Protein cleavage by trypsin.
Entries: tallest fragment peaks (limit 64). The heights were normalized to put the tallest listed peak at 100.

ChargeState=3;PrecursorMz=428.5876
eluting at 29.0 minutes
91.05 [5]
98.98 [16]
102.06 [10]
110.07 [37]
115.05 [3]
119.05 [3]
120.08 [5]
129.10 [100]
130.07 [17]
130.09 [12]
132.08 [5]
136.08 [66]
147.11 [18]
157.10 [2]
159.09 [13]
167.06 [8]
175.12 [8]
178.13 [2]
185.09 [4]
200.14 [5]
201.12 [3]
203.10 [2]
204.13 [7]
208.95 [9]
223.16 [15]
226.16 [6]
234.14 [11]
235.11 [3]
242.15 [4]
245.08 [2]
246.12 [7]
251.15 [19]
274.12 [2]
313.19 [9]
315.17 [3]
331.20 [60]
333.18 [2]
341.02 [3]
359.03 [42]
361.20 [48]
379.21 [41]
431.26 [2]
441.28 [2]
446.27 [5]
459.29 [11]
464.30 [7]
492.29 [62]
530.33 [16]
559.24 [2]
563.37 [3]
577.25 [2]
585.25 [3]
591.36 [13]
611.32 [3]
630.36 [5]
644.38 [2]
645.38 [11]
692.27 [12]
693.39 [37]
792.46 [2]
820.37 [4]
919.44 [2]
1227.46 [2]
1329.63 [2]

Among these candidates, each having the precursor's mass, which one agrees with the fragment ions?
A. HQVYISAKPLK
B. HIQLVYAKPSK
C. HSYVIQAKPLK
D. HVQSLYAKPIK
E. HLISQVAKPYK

It is B, HIQLVYAKPSK. The b and y ions that match come to 1 for A, 11 for B, 2 for C, 1 for D and 2 for E.

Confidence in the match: 99%
Peak identities: 129.10 is y1-H2O; 136.08 is imm Y; 492.29 is b4; 331.20 is y3; 361.20 is b3-H2O; 379.21 is b3; 693.39 is y6; 110.07 is imm H; 251.15 is b2; 147.11 is y1; 530.33 is y5; 223.16 is a2; 591.36 is b5; 130.09 is y1-NH3; 459.29 is y4; 234.14 is y2; 313.19 is y3-H2O; 464.30 is a4; 226.16 is int. KP; 200.14 is int. AK; 185.09 is int. PS; 242.15 is int. IQ; 235.11 is int. YA; 563.37 is a5; 792.46 is y7; 157.10 is y3-H2O++; 441.28 is y4-H2O